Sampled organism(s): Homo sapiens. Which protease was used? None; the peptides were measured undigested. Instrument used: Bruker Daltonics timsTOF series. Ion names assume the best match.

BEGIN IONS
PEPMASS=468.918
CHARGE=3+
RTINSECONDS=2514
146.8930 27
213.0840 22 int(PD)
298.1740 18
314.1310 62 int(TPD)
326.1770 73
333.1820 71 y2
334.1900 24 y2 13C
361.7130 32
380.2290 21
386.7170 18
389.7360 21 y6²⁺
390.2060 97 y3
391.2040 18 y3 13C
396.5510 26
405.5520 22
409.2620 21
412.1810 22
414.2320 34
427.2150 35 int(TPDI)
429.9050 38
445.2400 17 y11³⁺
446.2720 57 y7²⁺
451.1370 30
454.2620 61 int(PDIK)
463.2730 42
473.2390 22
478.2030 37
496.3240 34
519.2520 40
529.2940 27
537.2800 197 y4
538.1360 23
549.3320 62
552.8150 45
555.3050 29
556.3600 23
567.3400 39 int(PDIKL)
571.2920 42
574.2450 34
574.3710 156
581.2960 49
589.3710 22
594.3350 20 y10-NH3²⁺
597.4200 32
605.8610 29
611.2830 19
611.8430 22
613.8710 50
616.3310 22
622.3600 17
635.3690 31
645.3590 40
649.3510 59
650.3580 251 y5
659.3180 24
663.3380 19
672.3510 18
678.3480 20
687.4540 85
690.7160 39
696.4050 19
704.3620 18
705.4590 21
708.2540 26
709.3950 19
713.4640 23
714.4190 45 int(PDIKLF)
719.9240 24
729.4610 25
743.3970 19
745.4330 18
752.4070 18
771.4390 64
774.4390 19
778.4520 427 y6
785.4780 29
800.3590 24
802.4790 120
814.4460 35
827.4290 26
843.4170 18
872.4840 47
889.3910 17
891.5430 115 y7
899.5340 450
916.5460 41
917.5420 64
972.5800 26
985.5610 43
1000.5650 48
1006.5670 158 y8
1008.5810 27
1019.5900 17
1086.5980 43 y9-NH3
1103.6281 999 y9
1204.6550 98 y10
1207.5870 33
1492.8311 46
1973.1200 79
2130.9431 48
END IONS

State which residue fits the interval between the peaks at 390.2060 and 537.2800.
Taking the difference yields 147.0740, in agreement with phenylalanine (F), residue mass 147.0684.

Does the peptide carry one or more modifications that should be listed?
Modifications to report: none.

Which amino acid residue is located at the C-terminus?
Tryptophan (W).

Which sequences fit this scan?
AETPDIKLFGKW
Certainty: 0.99